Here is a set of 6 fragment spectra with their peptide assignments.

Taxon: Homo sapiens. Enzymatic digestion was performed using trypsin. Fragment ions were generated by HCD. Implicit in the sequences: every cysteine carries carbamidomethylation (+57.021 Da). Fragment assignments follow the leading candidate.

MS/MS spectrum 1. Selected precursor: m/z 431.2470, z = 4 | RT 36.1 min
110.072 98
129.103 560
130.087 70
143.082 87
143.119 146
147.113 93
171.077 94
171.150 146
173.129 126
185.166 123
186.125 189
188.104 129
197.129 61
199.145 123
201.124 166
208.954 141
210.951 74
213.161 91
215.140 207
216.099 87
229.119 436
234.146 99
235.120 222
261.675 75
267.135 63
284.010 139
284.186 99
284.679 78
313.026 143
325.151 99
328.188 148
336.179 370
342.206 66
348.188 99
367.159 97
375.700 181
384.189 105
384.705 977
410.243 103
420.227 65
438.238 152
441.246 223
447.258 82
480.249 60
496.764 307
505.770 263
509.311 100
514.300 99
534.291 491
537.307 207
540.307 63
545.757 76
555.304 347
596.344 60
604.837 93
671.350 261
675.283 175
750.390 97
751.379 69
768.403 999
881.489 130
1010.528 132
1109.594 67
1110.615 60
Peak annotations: y1 (147.113) | y2 (234.146) | y3 (348.188) | y4 (447.258) | y5 (534.291) | y6 (671.350) | y6^2+ (336.179) | y7 (768.403) | y7^2+ (384.705) | y8 (881.489) | y8^2+ (441.246) | y9 (1010.528) | y9^2+ (505.770) | y10 (1109.594) | y10^2+ (555.304) | y11^2+ (604.837) | b2 (216.099) | b5 (514.300) | y1-18 (129.103) | y1-17 (130.087) | y7-18 (750.390) | y7-17 (751.379) | y7-18^2+ (375.700) | y9-18^2+ (496.764) | b4-17 (384.189) | b6-17 (596.344) | a2 (188.104) | internal-VV-28 (171.150) | internal-IV-28 (185.166) | internal-GK (186.125) | internal-VV (199.145) | internal-VE-28 (201.124) | internal-IV (213.161) | internal-VE (229.119) | internal-PH (235.120) | internal-VVE (328.188) | internal-VEL (342.206) | Imm-H (110.072)
Proposed peptide: NTGKIVVELPHSVNSK (0.99)
Explained intensity: 75% | Precursor neutral mass: 1720.959 Da

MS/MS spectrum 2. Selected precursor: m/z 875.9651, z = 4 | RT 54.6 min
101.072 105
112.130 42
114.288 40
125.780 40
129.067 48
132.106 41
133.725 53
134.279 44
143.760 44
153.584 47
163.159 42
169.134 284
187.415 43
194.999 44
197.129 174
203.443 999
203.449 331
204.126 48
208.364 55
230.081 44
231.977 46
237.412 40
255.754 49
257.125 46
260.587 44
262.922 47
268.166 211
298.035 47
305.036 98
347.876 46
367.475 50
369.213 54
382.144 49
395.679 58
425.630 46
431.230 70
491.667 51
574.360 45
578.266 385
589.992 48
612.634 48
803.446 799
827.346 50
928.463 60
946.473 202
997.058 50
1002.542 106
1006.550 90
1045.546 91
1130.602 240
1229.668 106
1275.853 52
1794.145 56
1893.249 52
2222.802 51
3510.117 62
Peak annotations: y7 (803.446) | y9 (1002.542) | y10 (1130.602) | y11 (1229.668) | y19^2+ (1006.550) | b2 (197.129) | b3 (268.166) | b4 (431.230) | b5 (578.266) | b9 (946.473) | b10 (1045.546) | b9-18 (928.463) | a2 (169.134) | internal-AG (129.067) | internal-QQ (257.125) | internal-PASI (369.213) | internal-AYM(+15.99) (382.144) | Imm-Q (101.072)
Proposed peptide: PVAYM(+15.99)PASIVTSQQPAGHAIHVVQQAPTVTMVR (0.90)
Explained intensity: 50% | Precursor neutral mass: 3499.831 Da

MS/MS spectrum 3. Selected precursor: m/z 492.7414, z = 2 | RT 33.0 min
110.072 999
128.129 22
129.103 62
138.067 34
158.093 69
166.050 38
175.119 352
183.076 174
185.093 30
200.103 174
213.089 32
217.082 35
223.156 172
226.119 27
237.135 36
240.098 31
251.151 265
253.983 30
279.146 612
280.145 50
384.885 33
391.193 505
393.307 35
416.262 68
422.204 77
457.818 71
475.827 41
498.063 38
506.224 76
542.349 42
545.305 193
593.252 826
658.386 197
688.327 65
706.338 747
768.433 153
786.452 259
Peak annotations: y1 (175.119) | y3 (391.193) | y4 (506.224) | y5 (593.252) | y6 (706.338) | y7^2+ (422.204) | b2 (279.146) | y1-17 (158.093) | y6-18 (688.327) | a2 (251.151) | internal-SE (217.082) | Imm-H (110.072)
Proposed peptide: (+42.01)-VHLSDSER (0.99)
Explained intensity: 69% | Precursor neutral mass: 983.468 Da

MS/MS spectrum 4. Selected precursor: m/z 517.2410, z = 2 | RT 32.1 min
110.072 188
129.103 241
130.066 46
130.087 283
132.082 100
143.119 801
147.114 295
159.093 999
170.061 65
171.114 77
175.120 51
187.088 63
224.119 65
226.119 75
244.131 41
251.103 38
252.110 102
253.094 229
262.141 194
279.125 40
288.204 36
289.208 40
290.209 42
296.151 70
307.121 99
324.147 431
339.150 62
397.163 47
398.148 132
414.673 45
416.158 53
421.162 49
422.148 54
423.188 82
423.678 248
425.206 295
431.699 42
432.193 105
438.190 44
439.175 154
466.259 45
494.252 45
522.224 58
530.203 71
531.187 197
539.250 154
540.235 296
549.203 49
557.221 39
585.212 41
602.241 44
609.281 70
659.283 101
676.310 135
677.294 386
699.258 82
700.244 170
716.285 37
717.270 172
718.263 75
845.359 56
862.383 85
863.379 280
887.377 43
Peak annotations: y1 (147.114) | y2 (262.141) | y3 (425.206) | y4 (540.235) | y5 (677.294) | y5^2+ (339.150) | y6 (863.379) | y6^2+ (432.193) | b2 (171.114) | b4 (494.252) | b5 (609.281) | b7 (887.377) | y1-18 (129.103) | y1-17 (130.087) | y2-18 (244.131) | y4-18 (522.224) | y5-18 (659.283) | y6-18 (845.359) | y6-18^2+ (423.188) | y6-17^2+ (423.678) | a2 (143.119) | a4 (466.259) | internal-HN(+0.98) (253.094) | internal-WH-28 (296.151) | internal-WH (324.147) | internal-HN(+0.98)Y (416.158) | internal-WHN(+0.98) (439.175) | internal-HN(+0.98)YD (531.187) | internal-WHN(+0.98)Y (602.241) | Imm-H (110.072) | Imm-W (159.093)
Proposed peptide: GIWHN(+0.98)YDK (0.99)
Explained intensity: 73% | Precursor neutral mass: 1032.467 Da

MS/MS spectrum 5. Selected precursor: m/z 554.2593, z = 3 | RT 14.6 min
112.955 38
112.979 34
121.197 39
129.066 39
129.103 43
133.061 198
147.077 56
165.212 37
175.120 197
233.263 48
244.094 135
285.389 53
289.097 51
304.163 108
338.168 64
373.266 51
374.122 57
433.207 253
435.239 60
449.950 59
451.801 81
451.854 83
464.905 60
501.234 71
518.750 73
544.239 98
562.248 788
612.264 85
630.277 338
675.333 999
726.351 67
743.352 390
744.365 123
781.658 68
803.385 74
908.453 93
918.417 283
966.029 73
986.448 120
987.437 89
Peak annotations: y1 (175.120) | y2 (304.163) | y3 (433.207) | y4 (562.248) | y5 (675.333) | y5^2+ (338.168) | y6 (803.385) | y7 (918.417) | b4 (501.234) | b5 (630.277) | b6 (743.352) | b8 (986.448) | y4-18 (544.239) | b5-18 (612.264) | internal-QD (244.094) | internal-DEE (374.122)
Proposed peptide: KQDEEIN(+0.98)QIEEER (0.85); else KQDEEINQ(+0.98)IEEER (0.15)
The peaks do not settle the modification site.
Explained intensity: 72% | Precursor neutral mass: 1659.756 Da

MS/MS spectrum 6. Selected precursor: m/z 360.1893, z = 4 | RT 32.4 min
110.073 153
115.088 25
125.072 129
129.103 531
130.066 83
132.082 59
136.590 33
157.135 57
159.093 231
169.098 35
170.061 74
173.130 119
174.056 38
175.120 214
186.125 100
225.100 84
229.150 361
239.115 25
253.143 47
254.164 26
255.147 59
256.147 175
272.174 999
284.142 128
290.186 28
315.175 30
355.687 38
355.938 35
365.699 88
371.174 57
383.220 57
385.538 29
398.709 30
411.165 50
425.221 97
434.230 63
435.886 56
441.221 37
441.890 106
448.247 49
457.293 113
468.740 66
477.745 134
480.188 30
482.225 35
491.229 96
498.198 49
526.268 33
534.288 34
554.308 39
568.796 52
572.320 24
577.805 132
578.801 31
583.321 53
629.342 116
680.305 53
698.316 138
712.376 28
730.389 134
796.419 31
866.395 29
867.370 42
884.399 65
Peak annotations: y1 (175.120) | y2 (272.174) | y2^2+ (136.590) | y4 (457.293) | y4^2+ (229.150) | y5 (572.320) | y6 (629.342) | y6^2+ (315.175) | y7 (730.389) | y7^2+ (365.699) | y8^2+ (434.230) | y9^2+ (477.745) | y10^2+ (534.288) | y11^2+ (577.805) | y11^3+ (385.538) | b2 (284.142) | b3 (371.174) | b9^2+ (491.229) | y2-18 (254.164) | y2-17 (255.147) | y5-18 (554.308) | y7-18 (712.376) | y8-18^2+ (425.221) | y9-18^2+ (468.740) | y11-18^2+ (568.796) | b9-18^2+ (482.225) | a2 (256.147) | precursor-18^4+ (355.687) | internal-GK (186.125) | internal-SH (225.100) | internal-HT (239.115) | internal-HTGD (411.165) | Imm-H (110.073) | Imm-W (159.093) | precursor-18^4+ isotope (355.938)
Proposed peptide: PWSLSHTGDGKPR (0.99)
Explained intensity: 66% | Precursor neutral mass: 1436.728 Da